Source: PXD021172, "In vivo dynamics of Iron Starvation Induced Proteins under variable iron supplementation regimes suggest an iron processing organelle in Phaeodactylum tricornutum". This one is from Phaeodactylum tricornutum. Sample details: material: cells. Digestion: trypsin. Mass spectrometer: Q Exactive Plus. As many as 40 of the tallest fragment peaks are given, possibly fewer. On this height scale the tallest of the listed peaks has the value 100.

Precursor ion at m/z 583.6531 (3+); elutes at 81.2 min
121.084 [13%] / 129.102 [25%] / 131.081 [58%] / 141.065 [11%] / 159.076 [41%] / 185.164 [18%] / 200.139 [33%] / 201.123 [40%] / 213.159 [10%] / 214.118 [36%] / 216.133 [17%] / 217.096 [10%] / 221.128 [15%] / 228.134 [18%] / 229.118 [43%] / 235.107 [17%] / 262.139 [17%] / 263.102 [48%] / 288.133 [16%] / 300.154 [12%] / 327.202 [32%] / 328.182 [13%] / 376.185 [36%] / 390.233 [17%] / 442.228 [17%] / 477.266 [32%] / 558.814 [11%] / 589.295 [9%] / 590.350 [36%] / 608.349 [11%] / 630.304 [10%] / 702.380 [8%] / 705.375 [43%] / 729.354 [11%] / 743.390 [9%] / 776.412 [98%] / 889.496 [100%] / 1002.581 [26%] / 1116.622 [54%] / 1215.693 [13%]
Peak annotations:
y2 +DK: 262.139
y3 +K: 390.233
y4 +S: 477.266
y5 +L: 590.350
y6 +D: 705.375
y7 +A: 776.412
y8 +L: 889.496
y9 +I: 1002.581
y10 +N: 1116.622
y10 2+: 558.814
y11 +V: 1215.693
y11 2+: 608.349
b2 +GT: 159.076
y1-H2O: 129.102
b2-H2O: 141.065
b3-H2O: 288.133
b7-H2O: 729.354
a2: 131.081
internal-LV-CO: 185.164
internal-NI-CO: 200.139
internal-LS: 201.123
internal-LV: 213.159
internal-VN: 214.118
internal-SK: 216.133
internal-NI: 228.134
internal-DL: 229.118
internal-FD-CO: 235.107
internal-FD: 263.102
internal-LAD: 300.154
internal-LVN: 327.202
internal-FDL: 376.185
internal-DLVN: 442.228
Top candidate: GTFDLVNILADLSKDK - 99%
Mods: none
Formula: C78H129N19O26
Theoretical neutral mass: 1747.9356 Da
Backbone bonds with an ion: 11 of 15
Species: Phaeodactylum tricornutum
Order not shown by the fragments: G1-T2, F3-L5, D15-K16